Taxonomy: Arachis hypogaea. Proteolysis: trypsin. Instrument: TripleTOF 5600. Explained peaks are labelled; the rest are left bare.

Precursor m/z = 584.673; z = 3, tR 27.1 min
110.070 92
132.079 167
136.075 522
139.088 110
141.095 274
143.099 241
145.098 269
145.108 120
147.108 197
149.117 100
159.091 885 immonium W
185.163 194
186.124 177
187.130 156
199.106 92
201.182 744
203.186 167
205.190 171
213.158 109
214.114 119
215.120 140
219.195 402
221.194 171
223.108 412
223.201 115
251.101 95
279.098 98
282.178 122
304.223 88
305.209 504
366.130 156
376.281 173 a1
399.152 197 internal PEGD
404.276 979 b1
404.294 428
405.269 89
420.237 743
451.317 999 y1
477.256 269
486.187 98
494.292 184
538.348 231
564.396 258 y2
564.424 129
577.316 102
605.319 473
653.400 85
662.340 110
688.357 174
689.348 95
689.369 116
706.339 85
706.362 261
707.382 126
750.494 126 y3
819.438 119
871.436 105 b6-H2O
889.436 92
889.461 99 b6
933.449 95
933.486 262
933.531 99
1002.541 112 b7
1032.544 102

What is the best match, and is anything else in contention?
(itraq8)-VPEGDSLWIK(itraq8), probability 98%